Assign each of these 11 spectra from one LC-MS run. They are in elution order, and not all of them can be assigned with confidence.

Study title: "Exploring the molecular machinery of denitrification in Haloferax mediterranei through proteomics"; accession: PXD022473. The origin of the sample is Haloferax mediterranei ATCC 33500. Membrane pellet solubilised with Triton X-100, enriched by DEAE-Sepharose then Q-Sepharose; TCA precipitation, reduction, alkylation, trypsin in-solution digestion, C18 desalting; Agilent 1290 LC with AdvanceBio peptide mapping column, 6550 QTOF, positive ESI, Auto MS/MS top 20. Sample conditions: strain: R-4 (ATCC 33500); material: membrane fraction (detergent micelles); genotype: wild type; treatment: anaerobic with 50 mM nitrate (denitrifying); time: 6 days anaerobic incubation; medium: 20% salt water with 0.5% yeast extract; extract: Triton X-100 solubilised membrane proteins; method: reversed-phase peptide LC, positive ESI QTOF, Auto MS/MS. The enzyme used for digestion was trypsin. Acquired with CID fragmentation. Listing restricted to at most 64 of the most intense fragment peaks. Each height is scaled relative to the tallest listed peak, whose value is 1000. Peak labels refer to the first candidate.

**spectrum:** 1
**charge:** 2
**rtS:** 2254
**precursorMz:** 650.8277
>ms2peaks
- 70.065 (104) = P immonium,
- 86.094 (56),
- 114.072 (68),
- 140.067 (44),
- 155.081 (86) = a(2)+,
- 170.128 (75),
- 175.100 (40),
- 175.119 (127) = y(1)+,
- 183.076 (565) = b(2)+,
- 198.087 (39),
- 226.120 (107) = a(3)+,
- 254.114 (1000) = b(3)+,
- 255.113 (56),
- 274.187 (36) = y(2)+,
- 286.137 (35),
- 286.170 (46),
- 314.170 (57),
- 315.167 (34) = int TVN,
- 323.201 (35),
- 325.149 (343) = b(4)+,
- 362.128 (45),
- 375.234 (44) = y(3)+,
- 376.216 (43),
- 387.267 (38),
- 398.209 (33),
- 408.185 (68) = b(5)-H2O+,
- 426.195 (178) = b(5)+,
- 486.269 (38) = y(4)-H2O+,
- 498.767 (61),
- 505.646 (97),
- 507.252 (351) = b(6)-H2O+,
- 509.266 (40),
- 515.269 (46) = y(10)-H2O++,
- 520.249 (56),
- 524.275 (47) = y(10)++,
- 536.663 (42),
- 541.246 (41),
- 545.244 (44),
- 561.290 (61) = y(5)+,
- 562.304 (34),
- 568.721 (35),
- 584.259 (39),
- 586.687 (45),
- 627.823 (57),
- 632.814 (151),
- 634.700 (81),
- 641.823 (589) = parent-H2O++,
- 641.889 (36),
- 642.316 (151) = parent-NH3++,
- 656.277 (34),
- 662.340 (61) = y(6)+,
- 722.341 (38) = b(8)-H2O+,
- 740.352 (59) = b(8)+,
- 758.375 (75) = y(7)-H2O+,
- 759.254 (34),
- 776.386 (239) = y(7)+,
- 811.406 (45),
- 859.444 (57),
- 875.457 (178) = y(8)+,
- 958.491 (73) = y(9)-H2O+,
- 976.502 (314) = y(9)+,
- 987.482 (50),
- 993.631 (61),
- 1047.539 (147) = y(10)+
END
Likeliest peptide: (fo)-GPAATVNTGETVR
Posterior probability: 0.90
Molecular formula: C53H89N17O21
Mass error: -0.8 ppm
Share of listed intensity explained: 74%
Backbone bonds with an ion: 10 of 12
Protein's organism: Haloferax mediterranei

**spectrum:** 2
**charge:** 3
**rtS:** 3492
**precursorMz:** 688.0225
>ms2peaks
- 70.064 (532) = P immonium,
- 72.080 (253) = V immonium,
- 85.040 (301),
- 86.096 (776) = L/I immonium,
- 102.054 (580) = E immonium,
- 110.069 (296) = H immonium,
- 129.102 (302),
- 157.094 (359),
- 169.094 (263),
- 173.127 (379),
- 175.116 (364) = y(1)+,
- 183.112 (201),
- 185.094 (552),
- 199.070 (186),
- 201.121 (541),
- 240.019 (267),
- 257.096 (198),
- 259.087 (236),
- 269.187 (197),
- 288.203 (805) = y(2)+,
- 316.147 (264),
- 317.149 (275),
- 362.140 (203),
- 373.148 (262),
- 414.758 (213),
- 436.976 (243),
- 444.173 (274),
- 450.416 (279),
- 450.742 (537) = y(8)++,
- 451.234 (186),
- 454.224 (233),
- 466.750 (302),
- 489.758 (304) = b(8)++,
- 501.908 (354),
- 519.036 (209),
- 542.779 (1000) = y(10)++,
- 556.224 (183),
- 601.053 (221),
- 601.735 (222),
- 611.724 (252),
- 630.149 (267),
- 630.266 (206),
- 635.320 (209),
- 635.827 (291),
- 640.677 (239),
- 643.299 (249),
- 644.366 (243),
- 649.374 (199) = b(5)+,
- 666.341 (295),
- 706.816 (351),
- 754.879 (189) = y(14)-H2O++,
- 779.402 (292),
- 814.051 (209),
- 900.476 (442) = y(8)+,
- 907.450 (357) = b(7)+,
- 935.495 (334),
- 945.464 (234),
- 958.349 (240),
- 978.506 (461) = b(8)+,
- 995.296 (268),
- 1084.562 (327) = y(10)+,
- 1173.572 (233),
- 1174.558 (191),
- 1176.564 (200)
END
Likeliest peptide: HQK(carb)VIEEAPSPALSEDLR
Posterior probability: 0.20
Other contenders: (carb)-HQKVIEEAPSPALSEDLR [0.15]; none of these [0.65]
Localization is not certain.

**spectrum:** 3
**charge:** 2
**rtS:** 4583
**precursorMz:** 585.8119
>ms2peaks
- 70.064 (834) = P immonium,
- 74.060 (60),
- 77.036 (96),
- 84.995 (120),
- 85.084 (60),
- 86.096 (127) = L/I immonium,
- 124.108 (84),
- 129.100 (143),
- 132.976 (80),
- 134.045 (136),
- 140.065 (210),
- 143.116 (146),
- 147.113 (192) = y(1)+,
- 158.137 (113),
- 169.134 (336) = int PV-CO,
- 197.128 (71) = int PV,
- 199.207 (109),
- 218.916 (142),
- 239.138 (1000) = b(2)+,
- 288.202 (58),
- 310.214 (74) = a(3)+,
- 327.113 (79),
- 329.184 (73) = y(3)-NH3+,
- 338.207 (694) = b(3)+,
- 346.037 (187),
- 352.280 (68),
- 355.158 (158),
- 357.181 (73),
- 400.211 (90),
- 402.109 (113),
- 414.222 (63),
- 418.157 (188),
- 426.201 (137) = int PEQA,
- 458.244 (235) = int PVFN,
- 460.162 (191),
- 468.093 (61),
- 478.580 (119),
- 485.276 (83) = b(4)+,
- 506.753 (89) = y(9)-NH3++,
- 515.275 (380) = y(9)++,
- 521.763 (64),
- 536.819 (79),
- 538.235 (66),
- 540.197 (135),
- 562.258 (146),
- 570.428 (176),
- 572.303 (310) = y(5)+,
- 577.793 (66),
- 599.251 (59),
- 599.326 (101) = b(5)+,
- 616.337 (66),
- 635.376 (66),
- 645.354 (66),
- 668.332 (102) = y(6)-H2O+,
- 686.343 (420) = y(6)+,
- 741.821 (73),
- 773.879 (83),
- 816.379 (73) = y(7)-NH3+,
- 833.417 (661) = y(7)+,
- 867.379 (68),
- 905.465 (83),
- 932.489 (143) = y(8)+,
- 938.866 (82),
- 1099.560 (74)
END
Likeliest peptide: (fo)-IPVFNPEQAK
Posterior probability: 0.90
Molecular formula: C54H83N13O16
Mass error: +1.0 ppm
Share of listed intensity explained: 58%
Backbone bonds with an ion: 6 of 9
Protein's organism: Haloferax mediterranei

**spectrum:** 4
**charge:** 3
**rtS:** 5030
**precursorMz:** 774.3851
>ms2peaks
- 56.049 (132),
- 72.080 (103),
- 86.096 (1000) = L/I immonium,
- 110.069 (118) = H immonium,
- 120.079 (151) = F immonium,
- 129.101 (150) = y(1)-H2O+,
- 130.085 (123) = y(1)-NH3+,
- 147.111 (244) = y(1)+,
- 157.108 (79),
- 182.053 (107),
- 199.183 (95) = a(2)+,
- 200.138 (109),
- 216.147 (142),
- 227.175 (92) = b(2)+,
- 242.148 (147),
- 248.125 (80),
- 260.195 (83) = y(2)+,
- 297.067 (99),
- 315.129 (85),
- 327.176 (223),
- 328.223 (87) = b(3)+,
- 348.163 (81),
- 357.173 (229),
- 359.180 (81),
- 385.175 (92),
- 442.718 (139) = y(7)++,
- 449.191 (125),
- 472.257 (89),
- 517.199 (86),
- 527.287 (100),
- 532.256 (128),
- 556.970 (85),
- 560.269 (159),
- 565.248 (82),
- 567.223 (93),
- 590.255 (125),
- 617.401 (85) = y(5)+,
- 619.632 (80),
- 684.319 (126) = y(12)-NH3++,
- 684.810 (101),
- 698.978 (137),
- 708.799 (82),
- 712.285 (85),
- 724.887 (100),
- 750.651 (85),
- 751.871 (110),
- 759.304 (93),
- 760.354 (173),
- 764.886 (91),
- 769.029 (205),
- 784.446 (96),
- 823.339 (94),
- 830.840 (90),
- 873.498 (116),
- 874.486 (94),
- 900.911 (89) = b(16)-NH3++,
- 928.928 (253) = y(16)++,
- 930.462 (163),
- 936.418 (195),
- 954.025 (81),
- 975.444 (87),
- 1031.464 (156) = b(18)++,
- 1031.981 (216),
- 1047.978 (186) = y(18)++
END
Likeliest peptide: IITHPNFNGNTLDNDIMLIK with a potassium ion in place of a proton (+37.956 Da); the site is not settled
Posterior probability: 0.40
Other contenders: none of these [0.60]

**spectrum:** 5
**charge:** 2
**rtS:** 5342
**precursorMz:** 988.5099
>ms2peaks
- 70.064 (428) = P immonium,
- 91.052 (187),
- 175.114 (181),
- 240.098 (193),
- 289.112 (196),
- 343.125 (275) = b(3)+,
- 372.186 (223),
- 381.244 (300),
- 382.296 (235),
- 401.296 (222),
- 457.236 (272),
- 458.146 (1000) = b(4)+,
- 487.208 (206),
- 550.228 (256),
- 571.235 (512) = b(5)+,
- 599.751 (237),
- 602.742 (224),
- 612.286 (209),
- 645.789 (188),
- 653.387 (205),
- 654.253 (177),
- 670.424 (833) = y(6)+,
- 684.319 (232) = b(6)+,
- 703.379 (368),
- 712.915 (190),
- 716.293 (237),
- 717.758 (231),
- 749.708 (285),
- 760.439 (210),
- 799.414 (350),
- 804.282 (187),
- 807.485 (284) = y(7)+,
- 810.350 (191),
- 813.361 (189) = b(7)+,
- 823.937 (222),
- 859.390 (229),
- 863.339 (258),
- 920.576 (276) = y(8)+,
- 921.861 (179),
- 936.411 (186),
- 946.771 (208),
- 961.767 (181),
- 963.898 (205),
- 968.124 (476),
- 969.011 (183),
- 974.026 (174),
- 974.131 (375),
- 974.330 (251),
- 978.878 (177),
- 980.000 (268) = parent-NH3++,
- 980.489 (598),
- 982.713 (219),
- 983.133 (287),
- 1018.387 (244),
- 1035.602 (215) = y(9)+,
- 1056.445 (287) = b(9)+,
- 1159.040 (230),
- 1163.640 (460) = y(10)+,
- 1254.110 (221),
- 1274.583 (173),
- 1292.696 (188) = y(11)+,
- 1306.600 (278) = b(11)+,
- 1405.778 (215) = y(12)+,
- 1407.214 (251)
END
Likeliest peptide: (fo)-NAEDLLEQDIHPTAIIR
Posterior probability: 0.90
Molecular formula: C85H138N24O30
Mass error: +2.1 ppm
Share of listed intensity explained: 34%
Backbone bonds with an ion: 9 of 16

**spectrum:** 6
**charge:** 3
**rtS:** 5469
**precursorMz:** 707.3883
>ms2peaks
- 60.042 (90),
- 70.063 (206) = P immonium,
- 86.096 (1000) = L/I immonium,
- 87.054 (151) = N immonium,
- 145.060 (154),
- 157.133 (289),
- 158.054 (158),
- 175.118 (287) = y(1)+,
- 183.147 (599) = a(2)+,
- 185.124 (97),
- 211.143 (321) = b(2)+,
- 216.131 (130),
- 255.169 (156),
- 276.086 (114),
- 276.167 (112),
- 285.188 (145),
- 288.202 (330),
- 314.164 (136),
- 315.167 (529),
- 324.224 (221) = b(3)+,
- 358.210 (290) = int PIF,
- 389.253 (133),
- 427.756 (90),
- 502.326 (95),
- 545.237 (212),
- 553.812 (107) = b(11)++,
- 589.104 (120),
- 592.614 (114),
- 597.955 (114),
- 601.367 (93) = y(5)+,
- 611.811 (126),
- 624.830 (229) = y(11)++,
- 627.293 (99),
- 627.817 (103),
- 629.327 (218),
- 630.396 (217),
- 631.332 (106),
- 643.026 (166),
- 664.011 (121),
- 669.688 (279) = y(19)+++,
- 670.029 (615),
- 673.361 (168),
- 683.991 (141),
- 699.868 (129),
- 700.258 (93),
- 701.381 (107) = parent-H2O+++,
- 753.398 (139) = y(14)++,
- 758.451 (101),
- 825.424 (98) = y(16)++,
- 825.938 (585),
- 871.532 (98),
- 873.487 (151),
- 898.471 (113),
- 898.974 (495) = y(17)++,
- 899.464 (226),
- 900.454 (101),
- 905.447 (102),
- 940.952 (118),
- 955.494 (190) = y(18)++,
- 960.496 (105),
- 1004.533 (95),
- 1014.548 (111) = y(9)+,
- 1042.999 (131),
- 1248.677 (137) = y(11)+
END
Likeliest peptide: LPIFSGSGLPHNDLALQ(deam)IAR
Posterior probability: 0.70
Other contenders: LPIFSGSGLPHN(deam)DLALQIAR [0.05]; none of these [0.25]
Localization is not certain.

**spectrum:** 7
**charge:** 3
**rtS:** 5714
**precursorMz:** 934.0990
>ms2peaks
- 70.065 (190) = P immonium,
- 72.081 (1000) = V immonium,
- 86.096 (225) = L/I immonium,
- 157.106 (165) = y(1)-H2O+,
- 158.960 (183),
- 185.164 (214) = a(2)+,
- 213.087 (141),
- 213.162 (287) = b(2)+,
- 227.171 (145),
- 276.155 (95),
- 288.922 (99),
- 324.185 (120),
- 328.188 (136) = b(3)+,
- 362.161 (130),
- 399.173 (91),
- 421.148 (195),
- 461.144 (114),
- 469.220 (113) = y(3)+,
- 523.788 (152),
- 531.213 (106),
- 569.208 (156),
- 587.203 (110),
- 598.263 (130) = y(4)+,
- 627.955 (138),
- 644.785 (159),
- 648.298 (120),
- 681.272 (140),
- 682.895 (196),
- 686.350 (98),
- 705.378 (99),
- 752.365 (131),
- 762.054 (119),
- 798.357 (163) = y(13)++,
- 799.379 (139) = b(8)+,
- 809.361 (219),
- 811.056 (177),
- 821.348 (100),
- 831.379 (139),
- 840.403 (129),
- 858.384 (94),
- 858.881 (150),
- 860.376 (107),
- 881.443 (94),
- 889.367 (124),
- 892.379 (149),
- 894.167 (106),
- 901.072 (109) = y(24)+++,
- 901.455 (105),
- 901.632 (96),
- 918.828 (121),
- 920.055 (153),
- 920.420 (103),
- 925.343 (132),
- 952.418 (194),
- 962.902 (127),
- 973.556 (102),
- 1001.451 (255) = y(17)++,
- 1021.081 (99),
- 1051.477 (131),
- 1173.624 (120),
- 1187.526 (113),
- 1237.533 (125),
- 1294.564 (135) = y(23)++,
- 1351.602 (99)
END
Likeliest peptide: VLDEDGAVVGEVPDIDDETLVEMYR and a sodium ion in place of a proton (+21.982 Da), position not fixed by the fragments
Posterior probability: 0.40
Other contenders: none of these [0.60]

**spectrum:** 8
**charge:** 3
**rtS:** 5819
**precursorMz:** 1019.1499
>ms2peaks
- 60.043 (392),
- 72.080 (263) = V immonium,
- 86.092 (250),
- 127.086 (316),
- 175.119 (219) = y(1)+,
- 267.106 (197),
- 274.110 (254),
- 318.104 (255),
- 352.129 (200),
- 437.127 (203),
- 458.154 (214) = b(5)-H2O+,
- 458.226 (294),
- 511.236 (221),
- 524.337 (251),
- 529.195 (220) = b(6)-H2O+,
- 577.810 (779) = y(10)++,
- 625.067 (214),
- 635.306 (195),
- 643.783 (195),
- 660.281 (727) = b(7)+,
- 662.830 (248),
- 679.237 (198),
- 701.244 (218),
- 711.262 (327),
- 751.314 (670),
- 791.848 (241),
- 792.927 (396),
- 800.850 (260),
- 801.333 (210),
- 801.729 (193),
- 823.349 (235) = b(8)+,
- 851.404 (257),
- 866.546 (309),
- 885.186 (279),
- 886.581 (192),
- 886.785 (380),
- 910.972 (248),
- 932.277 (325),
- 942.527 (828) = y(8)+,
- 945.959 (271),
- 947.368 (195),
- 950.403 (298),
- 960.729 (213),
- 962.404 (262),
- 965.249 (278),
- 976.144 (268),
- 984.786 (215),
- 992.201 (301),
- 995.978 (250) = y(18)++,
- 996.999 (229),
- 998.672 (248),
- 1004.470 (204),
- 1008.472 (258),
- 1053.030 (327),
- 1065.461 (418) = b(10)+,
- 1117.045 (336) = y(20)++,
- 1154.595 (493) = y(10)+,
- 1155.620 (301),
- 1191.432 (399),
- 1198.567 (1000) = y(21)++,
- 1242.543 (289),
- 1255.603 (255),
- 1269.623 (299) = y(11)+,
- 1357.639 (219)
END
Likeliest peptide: SDGSEALYELPSETVVSDPDPELVESLR plus a sodium ion in place of a proton (+21.982 Da), site not determined
Posterior probability: 0.40
Other contenders: none of these [0.60]

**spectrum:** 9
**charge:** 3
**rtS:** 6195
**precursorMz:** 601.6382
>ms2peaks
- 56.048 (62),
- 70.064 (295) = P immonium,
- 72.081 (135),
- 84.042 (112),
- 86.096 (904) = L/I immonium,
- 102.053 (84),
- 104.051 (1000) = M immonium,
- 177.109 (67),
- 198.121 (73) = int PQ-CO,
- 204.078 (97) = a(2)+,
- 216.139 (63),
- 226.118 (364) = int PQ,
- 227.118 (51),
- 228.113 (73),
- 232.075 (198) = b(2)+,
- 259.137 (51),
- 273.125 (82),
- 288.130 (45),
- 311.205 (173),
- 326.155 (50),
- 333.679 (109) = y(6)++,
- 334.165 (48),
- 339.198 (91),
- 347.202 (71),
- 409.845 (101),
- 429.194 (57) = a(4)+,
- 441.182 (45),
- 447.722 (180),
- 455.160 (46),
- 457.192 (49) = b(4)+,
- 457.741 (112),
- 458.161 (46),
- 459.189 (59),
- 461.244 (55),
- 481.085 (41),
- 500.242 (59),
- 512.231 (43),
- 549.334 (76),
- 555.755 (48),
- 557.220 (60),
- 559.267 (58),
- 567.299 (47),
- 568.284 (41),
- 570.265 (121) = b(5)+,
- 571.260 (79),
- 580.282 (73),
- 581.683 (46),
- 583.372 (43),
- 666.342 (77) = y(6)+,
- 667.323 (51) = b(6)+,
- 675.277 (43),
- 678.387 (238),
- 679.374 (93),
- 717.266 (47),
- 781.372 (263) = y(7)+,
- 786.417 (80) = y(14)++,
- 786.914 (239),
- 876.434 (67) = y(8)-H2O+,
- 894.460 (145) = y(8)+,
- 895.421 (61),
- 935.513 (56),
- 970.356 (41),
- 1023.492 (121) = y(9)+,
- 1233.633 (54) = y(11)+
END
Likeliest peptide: (carb)-GMPQIPIEIDSDGFIK
Posterior probability: 0.85
Other contenders: none of these [0.15]
Molecular formula: C80H127N19O26S
Mass error: +0.4 ppm
Share of listed intensity explained: 55%
Backbone bonds with an ion: 8 of 15
Protein's organism: Haloferax mediterranei

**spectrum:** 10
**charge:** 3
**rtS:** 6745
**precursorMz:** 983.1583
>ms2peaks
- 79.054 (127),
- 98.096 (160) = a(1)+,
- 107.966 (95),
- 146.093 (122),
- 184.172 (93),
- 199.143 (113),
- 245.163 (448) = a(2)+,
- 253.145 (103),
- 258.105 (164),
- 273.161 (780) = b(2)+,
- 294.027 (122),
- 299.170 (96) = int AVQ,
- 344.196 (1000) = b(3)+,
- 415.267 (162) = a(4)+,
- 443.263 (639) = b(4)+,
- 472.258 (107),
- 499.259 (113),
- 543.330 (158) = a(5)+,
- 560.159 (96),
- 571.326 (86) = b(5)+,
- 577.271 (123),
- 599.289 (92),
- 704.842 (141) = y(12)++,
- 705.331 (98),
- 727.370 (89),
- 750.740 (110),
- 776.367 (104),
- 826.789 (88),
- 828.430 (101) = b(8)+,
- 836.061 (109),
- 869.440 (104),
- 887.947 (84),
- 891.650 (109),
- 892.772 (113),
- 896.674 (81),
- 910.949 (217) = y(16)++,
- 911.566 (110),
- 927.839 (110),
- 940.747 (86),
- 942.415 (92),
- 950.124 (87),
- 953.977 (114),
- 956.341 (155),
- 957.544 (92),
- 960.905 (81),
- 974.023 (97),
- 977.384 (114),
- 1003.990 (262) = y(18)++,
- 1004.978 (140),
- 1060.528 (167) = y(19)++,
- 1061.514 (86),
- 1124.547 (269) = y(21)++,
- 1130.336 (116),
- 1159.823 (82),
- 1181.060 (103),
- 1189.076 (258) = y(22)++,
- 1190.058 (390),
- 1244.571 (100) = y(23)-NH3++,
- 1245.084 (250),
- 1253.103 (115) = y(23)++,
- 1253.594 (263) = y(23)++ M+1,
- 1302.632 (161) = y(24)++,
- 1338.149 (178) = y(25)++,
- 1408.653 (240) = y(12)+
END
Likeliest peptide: (+26)-VFAVQEGAIDAGLEIPHNDAVLADWDR
Posterior probability: 0.40
Other contenders: none of these [0.60]

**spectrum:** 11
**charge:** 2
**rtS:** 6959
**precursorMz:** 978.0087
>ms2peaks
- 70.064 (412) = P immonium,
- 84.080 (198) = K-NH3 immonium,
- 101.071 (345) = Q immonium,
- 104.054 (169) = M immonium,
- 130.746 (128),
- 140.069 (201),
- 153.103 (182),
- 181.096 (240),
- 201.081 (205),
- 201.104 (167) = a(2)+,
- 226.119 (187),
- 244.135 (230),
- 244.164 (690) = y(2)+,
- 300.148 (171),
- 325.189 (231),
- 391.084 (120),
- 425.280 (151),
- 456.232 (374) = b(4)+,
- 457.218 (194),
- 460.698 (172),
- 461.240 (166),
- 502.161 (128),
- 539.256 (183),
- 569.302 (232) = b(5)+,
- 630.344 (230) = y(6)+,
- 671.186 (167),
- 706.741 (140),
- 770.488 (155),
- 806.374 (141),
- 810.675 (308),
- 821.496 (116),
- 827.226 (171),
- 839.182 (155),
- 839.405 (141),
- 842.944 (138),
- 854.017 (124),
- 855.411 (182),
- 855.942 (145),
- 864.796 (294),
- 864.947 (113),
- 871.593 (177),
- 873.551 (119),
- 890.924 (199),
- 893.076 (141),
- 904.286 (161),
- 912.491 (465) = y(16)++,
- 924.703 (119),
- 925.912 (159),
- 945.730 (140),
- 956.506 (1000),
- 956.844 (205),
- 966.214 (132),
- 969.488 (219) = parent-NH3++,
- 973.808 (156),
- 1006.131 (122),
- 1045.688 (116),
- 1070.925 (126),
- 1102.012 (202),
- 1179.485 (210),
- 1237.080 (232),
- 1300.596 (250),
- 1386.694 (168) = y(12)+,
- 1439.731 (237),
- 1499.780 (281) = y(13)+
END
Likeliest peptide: MPQVLDK(carb)VEEILGSEPK
Posterior probability: 0.25
Other contenders: none of these [0.75]